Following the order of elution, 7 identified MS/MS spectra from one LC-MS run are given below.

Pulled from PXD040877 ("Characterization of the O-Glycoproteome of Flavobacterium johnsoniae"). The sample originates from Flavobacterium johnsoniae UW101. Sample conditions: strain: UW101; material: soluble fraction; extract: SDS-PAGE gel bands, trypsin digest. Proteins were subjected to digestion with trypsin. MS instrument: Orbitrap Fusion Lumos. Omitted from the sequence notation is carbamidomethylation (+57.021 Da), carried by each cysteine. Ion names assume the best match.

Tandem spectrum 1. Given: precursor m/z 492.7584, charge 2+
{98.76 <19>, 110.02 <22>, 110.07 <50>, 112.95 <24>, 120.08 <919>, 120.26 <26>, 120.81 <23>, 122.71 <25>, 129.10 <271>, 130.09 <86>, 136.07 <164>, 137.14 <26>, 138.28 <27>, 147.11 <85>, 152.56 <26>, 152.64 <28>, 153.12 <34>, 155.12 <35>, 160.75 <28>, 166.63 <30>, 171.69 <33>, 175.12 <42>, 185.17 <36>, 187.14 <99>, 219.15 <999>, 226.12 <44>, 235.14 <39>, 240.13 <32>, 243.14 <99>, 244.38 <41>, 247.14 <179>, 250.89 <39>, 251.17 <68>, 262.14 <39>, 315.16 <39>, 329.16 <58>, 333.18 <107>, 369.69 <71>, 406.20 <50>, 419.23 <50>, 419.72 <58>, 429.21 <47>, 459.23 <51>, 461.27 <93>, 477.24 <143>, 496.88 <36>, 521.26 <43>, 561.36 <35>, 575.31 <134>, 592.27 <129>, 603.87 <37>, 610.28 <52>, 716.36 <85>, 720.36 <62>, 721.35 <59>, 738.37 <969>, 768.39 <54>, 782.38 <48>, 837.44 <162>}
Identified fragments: 120.08 (Imm-F), 129.10 (y1-18), 130.09 (y1-17), 136.07 (Imm-Y), 147.11 (y1), 219.15 (a2), 243.14 (int. NK), 247.14 (b2), 262.14 (y2), 315.16 (y3-18), 333.18 (y3), 369.69 (y6^2), 406.20 (int. YNK), 419.23 (y7^2), 429.21 (int. NKAD), 461.27 (y4), 477.24 (int. YNKA), 575.31 (y5), 720.36 (y6-18), 721.35 (y6-17), 738.37 (y6), 837.44 (y7)
Call: FVYNKADK, probability 99%
Chemical formula: C46H69N11O13 | Bonds covered: 7 of 7 | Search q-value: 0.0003 | Observed mass: 983.502 Da

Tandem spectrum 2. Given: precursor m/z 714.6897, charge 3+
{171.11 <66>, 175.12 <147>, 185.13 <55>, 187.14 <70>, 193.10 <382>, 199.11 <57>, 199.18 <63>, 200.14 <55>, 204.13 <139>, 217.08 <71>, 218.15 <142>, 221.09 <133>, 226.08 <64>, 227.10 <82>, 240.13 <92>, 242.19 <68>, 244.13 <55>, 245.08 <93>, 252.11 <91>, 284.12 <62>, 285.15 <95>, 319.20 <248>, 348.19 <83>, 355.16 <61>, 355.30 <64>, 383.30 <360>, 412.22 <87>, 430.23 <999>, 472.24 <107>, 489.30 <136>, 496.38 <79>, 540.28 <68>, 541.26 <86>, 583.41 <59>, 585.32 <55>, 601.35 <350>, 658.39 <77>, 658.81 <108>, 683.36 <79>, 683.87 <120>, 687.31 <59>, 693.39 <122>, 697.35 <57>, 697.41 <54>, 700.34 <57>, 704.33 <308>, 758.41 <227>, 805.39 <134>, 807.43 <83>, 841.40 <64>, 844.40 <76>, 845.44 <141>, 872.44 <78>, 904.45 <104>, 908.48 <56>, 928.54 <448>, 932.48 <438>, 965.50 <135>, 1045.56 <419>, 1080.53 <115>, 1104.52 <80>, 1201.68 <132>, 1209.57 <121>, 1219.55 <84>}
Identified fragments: 193.10 (a2), 200.14 (y2-18), 218.15 (y2), 221.09 (b2), 319.20 (y3), 489.30 (y5), 693.39 (y7), 807.43 (y8), 908.48 (y9), 965.50 (y10), 1080.53 (y11), 1209.57 (y12)
Call: GYIKDEVKEDGTNGFGITAK, probability 99%
Chemical formula: C94H148N24O33 | Bonds covered: 10 of 19 | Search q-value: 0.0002 | Observed mass: 2141.047 Da

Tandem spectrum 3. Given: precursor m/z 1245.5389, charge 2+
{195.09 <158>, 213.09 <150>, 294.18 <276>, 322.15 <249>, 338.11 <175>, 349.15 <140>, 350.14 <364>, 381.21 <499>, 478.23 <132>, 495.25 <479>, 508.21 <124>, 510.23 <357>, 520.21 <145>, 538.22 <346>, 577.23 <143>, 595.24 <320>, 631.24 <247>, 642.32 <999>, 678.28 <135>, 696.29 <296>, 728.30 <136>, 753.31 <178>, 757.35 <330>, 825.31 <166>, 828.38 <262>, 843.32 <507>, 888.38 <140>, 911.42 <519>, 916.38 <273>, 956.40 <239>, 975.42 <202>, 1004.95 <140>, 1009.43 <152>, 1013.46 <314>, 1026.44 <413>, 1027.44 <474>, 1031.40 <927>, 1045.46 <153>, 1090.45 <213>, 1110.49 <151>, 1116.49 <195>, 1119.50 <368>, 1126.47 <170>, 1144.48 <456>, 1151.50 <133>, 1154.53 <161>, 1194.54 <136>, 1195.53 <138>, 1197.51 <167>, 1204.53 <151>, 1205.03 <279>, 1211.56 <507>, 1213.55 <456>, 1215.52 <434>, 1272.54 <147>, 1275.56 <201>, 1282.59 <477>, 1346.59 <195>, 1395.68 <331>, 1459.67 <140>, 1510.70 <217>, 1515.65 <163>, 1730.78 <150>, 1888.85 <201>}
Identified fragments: 195.09 (int. HG), 213.09 (int. PD), 294.18 (y2), 349.15 (int. FNS), 350.14 (int. PDH), 381.21 (y3), 478.23 (y4-17), 495.25 (y4), 508.21 (int. PDHGT), 510.23 (a5), 520.21 (b5-18), 538.22 (b5), 577.23 (b6-18), 595.24 (b6), 642.32 (y5), 678.28 (b7-18), 696.29 (b7), 753.31 (b8), 757.35 (y6), 828.38 (y7), 888.38 (a9), 911.42 (y8-64), 916.38 (b9), 975.42 (y8), 1013.46 (y19-64^2), 1026.44 (y9-64), 1027.44 (y9-64 13C), 1031.40 (b10), 1045.46 (y19^2), 1090.45 (y9), 1116.49 (a11), 1119.50 (y21-64^2), 1126.47 (b11-18), 1144.48 (b11), 1151.50 (y21^2), 1197.51 (b12-18), 1211.56 (y11-64), 1213.55 (prec-64^2), 1215.52 (b12), 1272.54 (b13), 1275.56 (y11), 1282.59 (y12-64), 1346.59 (y12), 1395.68 (y13-64), 1459.67 (y13), 1510.70 (y14-64), 1515.65 (b15), 1730.78 (y16-64), 1888.85 (y18-64)
Call: TSPDHGTGYDIAGKDM[Oxidation]ADFNSFK, probability 99%
Chemical formula: C107H156N28O39S | Bonds covered: 19 of 22 | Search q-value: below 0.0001 | Observed mass: 2489.063 Da

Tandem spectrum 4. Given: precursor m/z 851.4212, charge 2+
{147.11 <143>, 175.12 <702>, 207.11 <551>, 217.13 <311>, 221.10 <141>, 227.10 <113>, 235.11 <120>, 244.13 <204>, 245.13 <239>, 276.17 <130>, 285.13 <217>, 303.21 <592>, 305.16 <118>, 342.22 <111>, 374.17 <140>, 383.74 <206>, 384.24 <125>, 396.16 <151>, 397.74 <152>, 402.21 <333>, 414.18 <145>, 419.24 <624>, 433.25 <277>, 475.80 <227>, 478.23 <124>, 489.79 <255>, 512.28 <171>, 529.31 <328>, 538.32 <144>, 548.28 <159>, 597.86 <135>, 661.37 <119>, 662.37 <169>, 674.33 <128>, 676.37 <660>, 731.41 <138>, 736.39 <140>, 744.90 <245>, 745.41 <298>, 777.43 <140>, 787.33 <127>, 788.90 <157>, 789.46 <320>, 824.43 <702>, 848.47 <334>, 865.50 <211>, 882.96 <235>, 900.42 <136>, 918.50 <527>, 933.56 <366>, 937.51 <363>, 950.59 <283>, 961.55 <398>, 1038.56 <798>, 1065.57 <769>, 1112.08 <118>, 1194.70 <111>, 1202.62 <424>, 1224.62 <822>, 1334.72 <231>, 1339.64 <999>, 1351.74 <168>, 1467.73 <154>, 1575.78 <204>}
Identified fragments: 175.12 (y1), 207.11 (a2), 235.11 (b2), 305.16 (y2-17), 374.17 (b7-18^2), 402.21 (y3-17), 419.24 (y3), 478.23 (b4), 548.28 (y4), 661.37 (y5), 824.43 (y6), 937.51 (y7), 1038.56 (y8), 1224.62 (y10), 1339.64 (y11), 1467.73 (y12)
Call: SFKDGETIYIEPFR, probability 99%
Chemical formula: C79H116N18O24 | Bonds covered: 10 of 13 | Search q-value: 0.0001 | Observed mass: 1700.828 Da

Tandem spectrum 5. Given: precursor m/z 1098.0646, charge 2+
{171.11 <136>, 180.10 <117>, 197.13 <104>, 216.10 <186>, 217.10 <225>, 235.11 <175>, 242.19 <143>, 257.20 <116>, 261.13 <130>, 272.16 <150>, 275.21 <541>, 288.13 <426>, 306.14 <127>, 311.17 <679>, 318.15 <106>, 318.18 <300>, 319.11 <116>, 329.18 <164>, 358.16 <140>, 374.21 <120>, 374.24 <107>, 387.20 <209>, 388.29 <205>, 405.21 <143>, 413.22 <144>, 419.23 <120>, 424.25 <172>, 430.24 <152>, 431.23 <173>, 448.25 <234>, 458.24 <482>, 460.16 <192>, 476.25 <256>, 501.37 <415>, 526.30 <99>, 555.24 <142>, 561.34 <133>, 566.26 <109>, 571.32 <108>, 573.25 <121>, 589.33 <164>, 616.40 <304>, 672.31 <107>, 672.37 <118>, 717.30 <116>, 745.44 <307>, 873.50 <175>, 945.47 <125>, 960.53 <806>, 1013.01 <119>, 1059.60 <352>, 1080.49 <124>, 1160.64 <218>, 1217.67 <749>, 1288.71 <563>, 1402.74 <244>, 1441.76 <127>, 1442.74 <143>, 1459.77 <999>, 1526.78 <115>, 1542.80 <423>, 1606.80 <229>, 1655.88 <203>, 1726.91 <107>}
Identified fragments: 171.11 (b2), 216.10 (int. SQ), 217.10 (int. FS-18), 235.11 (int. FS), 242.19 (int. LK), 257.20 (y2-18), 261.13 (int. LM[Oxidation]), 272.16 (int. SAL), 275.21 (y2), 288.13 (int. FSA-18), 306.14 (int. FSA), 318.15 (int. LM[Oxidation]G), 318.18 (b3), 319.11 (int. M[Oxidation]GN), 329.18 (int. AGTV), 358.16 (int. EDL), 387.20 (b4-18), 388.29 (y3), 405.21 (b4), 419.23 (int. IFSA), 448.25 (a5), 458.24 (b5-18), 460.16 (int. SQED), 476.25 (b5), 501.37 (y4), 571.32 (b6-18), 589.33 (b6), 616.40 (y5), 672.37 (b7-64), 745.44 (y6), 873.50 (y7), 960.53 (y8), 1013.01 (y19^2), 1059.60 (y9), 1160.64 (y10), 1217.67 (y11), 1288.71 (y12), 1402.74 (y13), 1441.76 (y14-18), 1442.74 (y14-17), 1459.77 (y14), 1542.80 (y15-64), 1606.80 (y15), 1655.88 (y16-64), 1726.91 (y17-64)
Call: GIFSALM[Oxidation]GNAGTVSQEDLLKK, probability 99%
Chemical formula: C95H159N25O32S | Bonds covered: 18 of 20 | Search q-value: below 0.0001 | Observed mass: 2194.115 Da

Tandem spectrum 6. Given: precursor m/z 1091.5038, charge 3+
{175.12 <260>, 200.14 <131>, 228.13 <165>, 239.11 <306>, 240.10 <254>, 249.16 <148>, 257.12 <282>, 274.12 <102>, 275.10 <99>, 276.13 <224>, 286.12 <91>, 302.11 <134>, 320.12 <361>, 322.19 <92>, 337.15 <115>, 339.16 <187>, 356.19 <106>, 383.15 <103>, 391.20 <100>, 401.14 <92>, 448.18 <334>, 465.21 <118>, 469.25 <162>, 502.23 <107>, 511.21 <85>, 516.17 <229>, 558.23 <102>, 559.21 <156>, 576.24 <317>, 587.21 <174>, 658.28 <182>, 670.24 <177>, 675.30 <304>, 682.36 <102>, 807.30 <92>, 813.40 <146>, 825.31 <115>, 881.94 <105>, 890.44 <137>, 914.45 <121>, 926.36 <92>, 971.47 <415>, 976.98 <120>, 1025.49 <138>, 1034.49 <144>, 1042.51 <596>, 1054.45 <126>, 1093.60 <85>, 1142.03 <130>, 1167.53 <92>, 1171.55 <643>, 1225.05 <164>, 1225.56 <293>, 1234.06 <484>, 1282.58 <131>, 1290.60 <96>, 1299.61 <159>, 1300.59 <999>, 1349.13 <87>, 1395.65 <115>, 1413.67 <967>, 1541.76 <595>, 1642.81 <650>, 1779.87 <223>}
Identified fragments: 175.12 (y1), 200.14 (int. QV-28), 228.13 (int. QV), 239.11 (int. TH), 257.12 (int. QQ), 276.13 (int. FQ), 302.11 (b3-18), 320.12 (b3), 322.19 (y2), 356.19 (int. QQV), 448.18 (b4), 469.25 (y3), 558.23 (b5-18), 559.21 (b5-17), 576.24 (b5), 658.28 (b6-17), 675.30 (b6), 682.36 (y5), 813.40 (y6), 890.44 (y15^2), 914.45 (y7), 971.47 (y8), 1025.49 (y9-17), 1042.51 (y9), 1142.03 (y20^2), 1171.55 (y10), 1234.06 (y21-18^2), 1282.58 (y11-18), 1290.60 (y22-18^2), 1299.61 (y22^2), 1300.59 (y11), 1349.13 (y23^2), 1395.65 (y12-18), 1413.67 (y12), 1541.76 (y13), 1642.81 (y14), 1779.87 (y15)
Call: DGFQQVIW[Oxidation]TDDATHTKLEEAGTMNVFFR, probability 99%
Chemical formula: C145H214N38O47S | Bonds covered: 19 of 27 | Observed mass: 3271.490 Da

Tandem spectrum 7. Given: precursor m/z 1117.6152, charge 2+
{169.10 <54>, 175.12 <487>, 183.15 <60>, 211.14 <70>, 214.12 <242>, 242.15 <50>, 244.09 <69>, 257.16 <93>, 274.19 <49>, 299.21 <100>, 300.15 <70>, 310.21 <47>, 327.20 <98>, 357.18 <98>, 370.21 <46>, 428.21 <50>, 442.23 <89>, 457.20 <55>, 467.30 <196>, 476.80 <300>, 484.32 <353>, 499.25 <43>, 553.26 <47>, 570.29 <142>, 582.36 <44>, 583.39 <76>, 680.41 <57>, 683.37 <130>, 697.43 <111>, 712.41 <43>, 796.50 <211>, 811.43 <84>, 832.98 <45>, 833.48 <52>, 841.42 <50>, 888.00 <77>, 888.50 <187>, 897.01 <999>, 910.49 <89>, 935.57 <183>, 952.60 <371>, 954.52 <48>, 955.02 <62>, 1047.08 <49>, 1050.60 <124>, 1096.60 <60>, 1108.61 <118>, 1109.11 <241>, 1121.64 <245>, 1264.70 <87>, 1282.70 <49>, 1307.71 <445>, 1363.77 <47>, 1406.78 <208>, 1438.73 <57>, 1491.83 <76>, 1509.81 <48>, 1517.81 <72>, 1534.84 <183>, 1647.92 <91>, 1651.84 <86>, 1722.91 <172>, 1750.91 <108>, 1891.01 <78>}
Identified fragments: 175.12 (y1), 183.15 (int. PI-28), 211.14 (int. PI), 214.12 (b3), 242.15 (int. QL), 244.09 (int. DQ), 257.16 (y2-17), 274.19 (y2), 299.21 (a4), 300.15 (int. AID), 310.21 (int. VPI), 327.20 (b4), 357.18 (int. IDQ), 370.21 (int. QLQ), 428.21 (int. AIDQ), 442.23 (b5), 467.30 (y4-17), 484.32 (y4), 553.26 (b6-17), 570.29 (b6), 583.39 (y5), 680.41 (y6-17), 683.37 (b7), 697.43 (y6), 712.41 (y12^2), 796.50 (y7), 811.43 (b8), 832.98 (y14^2), 833.48 (y14^2 13C), 888.00 (y15-18^2), 888.50 (y15-17^2), 897.01 (y15^2), 910.49 (b9), 935.57 (y8-17), 952.60 (y8), 954.52 (y16^2), 955.02 (y16^2 13C), 1050.60 (y9-17), 1108.61 (prec-18^2), 1109.11 (prec-17^2), 1121.64 (y10-17), 1307.71 (y11-17), 1406.78 (y12-17), 1438.73 (b13), 1534.84 (y13-17), 1647.92 (y14-17), 1651.84 (b15), 1722.91 (a16), 1750.91 (b16), 1891.01 (y16-17)
Call: AAAIDQLQVWADRVNVPIVR, probability 99%
Chemical formula: C100H164N30O28 | Bonds covered: 14 of 19 | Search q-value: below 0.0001 | Observed mass: 2233.216 Da